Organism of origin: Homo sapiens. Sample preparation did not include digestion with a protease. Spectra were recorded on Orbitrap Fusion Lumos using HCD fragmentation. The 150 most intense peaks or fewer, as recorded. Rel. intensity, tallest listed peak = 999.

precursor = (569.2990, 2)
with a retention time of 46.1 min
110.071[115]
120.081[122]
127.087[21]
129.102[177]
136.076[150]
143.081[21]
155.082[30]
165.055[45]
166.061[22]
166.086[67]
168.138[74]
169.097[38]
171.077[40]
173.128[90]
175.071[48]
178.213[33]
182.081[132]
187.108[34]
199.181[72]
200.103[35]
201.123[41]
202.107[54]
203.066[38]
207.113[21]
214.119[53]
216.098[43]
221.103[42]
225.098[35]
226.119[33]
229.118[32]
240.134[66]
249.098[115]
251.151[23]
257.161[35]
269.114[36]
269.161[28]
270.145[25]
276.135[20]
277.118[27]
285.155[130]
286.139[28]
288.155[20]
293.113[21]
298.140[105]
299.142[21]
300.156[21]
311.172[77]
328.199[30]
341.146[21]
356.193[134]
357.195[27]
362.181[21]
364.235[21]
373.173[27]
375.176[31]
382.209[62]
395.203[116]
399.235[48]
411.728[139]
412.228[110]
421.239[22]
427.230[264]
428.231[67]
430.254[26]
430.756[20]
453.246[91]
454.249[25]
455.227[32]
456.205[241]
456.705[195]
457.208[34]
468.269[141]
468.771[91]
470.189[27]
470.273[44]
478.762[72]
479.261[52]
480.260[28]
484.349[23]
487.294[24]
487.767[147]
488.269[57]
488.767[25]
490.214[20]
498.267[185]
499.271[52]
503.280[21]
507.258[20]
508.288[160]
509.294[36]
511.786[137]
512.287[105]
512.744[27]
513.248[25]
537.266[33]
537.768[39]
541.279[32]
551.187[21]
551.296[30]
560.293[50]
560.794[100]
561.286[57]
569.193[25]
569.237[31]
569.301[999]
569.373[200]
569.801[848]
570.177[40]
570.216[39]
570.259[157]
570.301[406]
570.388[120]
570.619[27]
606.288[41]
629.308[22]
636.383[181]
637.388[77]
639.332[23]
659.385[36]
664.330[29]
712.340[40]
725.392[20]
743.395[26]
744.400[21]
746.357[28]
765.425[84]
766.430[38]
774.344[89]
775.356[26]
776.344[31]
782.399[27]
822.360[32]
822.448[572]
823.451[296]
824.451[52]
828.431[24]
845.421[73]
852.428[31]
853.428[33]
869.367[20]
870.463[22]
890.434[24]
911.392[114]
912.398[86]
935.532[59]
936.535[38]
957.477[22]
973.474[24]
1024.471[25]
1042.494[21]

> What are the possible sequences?
1. DSIGEKLGRY (0.99)

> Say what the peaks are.
mz,ion
182.081,y1
395.203,y3
508.288,y4
636.383,y5
765.425,y6
822.448,y7
411.728,y7^2
935.532,y8
468.269,y8^2
511.786,y9^2
203.066,b2
373.173,b4
743.395,b7
478.762,b9^2
298.140,b3-18
782.399,b8-18
175.071,a2
288.155,a3
560.293,parent-18^2
569.301,parent^2
300.156,internal IGE
136.076,Y immonium
299.142,b3-18 13C
412.228,y7^2 13C
468.771,y8^2 13C
479.261,b9^2 13C
509.294,y4 13C
512.287,y9^2 13C
569.801,parent^2 13C
637.388,y5 13C
744.400,b7 13C
766.430,y6 13C
823.451,y7 13C
824.451,y7 13C2
936.535,y8 13C